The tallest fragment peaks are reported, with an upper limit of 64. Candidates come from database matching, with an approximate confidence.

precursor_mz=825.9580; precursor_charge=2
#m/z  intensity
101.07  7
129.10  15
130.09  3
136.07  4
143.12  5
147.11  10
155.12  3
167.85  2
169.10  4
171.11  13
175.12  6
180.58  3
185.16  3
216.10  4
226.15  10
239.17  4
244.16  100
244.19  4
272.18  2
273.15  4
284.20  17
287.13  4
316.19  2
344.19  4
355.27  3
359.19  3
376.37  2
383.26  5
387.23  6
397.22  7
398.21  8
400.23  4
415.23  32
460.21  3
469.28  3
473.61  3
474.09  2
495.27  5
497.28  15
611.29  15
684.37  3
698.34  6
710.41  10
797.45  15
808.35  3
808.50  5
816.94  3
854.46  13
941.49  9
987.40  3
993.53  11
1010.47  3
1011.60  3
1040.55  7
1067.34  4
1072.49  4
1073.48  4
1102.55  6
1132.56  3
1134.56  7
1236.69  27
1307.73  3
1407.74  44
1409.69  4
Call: KGSAAPVVSPPTSLDPK (0.99)
Modifications: none
Elemental formula: C73H123N19O24
Monoisotopic mass: 1649.8988 Da
Intensity explained: 62%
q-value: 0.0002
Precursor neutral mass: 1649.901 Da
Peak assignments: 147.11 is y1 | 244.16 is y2 | 359.19 is y3 | 854.46 is y8 | 941.49 is y9 | 1040.55 is y10 | 1236.69 is y12 | 1307.73 is y13 | 273.15 is b3 | 344.19 is b4 | 415.23 is b5 | 710.41 is b8 | 797.45 is b9 | 1407.74 is b15 | 129.10 is y1-H2O | 130.09 is y1-NH3 | 226.15 is y2-H2O | 169.10 is b2-NH3 | 397.22 is b5-H2O | 387.23 is a5 | 816.94 is parent-H2O++ | 216.10 is int GSA | 287.13 is int GSAA

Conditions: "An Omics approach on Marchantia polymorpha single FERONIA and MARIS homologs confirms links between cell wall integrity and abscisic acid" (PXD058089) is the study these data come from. The origin of the sample is Marchantia polymorpha. Recorded for this sample: run type: fraction series; material: thallus with rhizoids; pooled conditions: Tak-1, Tak-2, Mpfer-1, Mpmri-1; extract: strong cation exchange fractionation; fraction: SCX fraction 6. Enzymatic digestion was performed using trypsin. The mass spectrometer used was Q Exactive Plus, with HCD as the fragmentation method.